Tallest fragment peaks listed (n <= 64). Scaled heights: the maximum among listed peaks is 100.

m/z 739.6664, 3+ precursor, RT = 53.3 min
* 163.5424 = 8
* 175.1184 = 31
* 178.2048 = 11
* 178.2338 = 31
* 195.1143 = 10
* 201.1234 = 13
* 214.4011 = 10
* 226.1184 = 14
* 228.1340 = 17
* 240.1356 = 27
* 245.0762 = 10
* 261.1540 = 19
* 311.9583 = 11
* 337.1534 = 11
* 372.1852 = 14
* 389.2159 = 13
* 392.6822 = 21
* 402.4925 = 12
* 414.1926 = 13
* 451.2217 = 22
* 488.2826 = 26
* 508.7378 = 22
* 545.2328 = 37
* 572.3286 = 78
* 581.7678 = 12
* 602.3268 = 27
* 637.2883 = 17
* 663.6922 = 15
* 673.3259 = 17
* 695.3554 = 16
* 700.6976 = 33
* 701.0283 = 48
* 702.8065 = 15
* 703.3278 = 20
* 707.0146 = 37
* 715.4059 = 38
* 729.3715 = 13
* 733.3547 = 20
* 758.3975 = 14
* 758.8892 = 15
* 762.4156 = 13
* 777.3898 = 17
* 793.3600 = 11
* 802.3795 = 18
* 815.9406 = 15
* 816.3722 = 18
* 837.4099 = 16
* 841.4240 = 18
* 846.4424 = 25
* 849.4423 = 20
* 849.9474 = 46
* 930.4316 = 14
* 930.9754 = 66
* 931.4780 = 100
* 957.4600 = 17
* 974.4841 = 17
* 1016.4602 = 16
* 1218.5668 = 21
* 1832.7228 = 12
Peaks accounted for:
| m/z | ion |
|---|---|
| 261.15 | y2 +NK |
| 389.22 | y3 +Q |
| 195.11 | y3(2+) |
| 488.28 | y4 +V |
| 602.33 | y5 +N |
| 715.41 | y6 +L |
| 846.44 | y7 +M |
| 1218.57 | y10 +DEQ |
| 372.19 | y3-NH3 |
| 414.19 | b4-H3PO4 |
| 545.23 | b5-H3PO4 |
| 673.33 | b6-H3PO4 |
| 802.38 | b7-H3PO4 |
| 451.22 | b8-H3PO4(2+) |
| 1016.46 | b9-H3PO4 |
| 508.74 | b9-H3PO4(2+) |
| 637.29 | b11-H3PO4(2+) |
| 702.81 | b12-H3PO4(2+) |
| 816.37 | b14-H3PO4(2+) |
| 707.01 | prec-H3PO4(3+) |
ID: GRMS[+79.9663]MKEVDEQMLNVQNK [99%]
Explained intensity: 32%
Residues the ladder does not order: G1-V8, D9-Q11, N17-K18

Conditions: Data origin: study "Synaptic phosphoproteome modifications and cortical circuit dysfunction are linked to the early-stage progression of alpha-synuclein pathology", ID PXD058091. Sample source (organism): Mus musculus. Digestion enzyme: trypsin. Recorded with HCD fragmentation (instrument: Orbitrap Fusion Lumos).